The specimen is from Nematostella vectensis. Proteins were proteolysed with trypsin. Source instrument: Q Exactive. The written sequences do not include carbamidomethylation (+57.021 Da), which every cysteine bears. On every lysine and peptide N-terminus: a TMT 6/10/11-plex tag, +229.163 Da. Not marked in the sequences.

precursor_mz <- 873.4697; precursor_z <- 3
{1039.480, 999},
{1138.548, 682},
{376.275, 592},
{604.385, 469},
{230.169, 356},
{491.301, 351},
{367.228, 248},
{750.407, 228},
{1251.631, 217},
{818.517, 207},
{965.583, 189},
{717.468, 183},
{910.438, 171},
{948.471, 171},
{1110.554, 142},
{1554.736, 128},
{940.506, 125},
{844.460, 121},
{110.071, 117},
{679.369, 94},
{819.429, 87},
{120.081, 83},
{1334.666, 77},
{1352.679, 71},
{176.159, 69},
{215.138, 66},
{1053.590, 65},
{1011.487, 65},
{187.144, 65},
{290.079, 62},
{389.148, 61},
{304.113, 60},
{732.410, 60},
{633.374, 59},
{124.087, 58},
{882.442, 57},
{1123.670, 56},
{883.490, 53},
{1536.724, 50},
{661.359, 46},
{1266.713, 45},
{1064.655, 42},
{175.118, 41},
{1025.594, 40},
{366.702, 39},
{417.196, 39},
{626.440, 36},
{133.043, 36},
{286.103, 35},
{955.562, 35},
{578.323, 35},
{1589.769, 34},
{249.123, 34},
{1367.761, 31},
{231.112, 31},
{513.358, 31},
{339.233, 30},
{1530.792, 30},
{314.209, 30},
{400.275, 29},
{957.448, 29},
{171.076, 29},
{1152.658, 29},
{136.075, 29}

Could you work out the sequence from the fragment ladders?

Taking the precursor at m/z 873.4697 with its charge of 3+, we get a neutral mass of 2617.387 Da.

y ions, from the C-terminus, starting at water plus a proton (19.018):
y1 376.275: +357.257 = K(+229.16)
y2 491.301: +115.026 = D
y3 604.385: +113.084 = L/I
y4 717.468: +113.083 = L/I
y5 818.517: +101.049 = T
y6 965.583: +147.066 = F
y7 1064.655: +99.072 = V
y9 1266.713: +202.058 = perhaps A + M, or D + S (order unknown)
y10 1367.761: +101.048 = T
Going from the last y ion to the whole peptide (MH+): 1250.63 = a gap (residues unknown)

Beginning at a proton (1.007), read the b ions from the N-terminus:
b1 367.228: +366.221 = H with the terminal +229.16
b3 578.323: +211.095 = perhaps N + P (order unknown)
b4 679.369: +101.046 = T
b5 750.407: +71.038 = A
b6 910.438: +160.031 = C(+57.02)
b7 1039.480: +129.042 = E
b8 1138.548: +99.068 = V
b9 1251.631: +113.083 = L/I
b10 1352.679: +101.048 = T
b12 1554.736: +202.057 = perhaps D + S (order unknown)

Result: H<gap 211.095>TACEVLT<gap 202.057>VFTLLDK, incomplete where a mass is shown. Read L as L or I.

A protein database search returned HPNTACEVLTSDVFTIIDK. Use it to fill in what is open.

211.095 = PN (calculated 211.096)
202.057 = SD (calculated 202.059)
The whole peptide comes to 2617.383 Da, against 2617.387 measured.

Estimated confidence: 0.99
Ion assignments: 376.275 y1+, 491.301 y2+, 604.385 y3+, 717.468 y4+, 818.517 y5+, 965.583 y6+, 1064.655 y7+, 1266.713 y9+, 1367.761 y10+, 367.228 b1+, 578.323 b3+, 679.369 b4+, 750.407 b5+, 910.438 b6+, 1039.480 b7+, 1138.548 b8+, 1251.631 b9+, 1352.679 b10+, 1554.736 b12+, 661.359 b4-H2O+, 366.702 b5-H2O++, 1334.666 b10-H2O+, 1536.724 b12-H2O+, 339.233 a1+, 882.442 a6+, 1011.487 a7+, 1110.554 a8+, 187.144 internal-LT-CO, 215.138 internal-LT, 231.112 internal-FT-H2O, 249.123 internal-FT, 286.103 internal-TSD-H2O, 290.079 internal-CE, 304.113 internal-TSD, 389.148 internal-CEV, 417.196 internal-LTSD, 110.071 H immonium, 120.081 F immonium, 133.043 C(cam) immonium, 230.169 cleaved tag